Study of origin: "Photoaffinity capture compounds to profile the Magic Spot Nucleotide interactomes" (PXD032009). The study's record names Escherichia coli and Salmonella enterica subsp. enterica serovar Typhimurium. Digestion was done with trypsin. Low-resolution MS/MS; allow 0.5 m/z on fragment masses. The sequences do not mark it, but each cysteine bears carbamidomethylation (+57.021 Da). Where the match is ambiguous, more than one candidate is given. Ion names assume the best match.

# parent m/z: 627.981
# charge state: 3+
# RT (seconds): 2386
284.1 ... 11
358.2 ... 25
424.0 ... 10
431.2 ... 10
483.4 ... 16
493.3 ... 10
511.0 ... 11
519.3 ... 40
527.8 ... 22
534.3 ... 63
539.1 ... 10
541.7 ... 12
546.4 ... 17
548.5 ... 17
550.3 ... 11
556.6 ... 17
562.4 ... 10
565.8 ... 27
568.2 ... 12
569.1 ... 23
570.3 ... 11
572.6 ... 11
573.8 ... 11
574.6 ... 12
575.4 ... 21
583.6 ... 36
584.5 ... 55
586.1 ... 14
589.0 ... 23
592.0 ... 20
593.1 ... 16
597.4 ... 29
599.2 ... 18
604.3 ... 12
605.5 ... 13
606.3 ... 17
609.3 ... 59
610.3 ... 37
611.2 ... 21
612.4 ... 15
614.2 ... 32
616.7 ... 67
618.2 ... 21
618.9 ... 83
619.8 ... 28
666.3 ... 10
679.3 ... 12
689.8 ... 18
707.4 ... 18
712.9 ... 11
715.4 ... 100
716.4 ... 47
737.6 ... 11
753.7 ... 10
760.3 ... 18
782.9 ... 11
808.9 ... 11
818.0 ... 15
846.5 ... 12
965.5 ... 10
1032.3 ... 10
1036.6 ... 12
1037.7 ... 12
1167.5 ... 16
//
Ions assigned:
y7(2+) 358.2
y8(2+) 424.0
b8(2+) 483.4
b10-H2O(2+) 575.4
b10(2+) 584.5
y6 618.2
y7 715.4
y7 13C 716.4
b14(2+) 760.3
y8 846.5
b8 965.5
y10 1032.3
b9 1036.6
b10 1167.5
Assignment: NKTTEYIDAMPIAASEK
Posterior probability: 99%
Mods: none
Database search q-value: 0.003
Source protein: Glucans biosynthesis glucosyltransferase H (mdoH, P62518)
Stretches of unproven order: N1-I7, I12-A14, S15-K17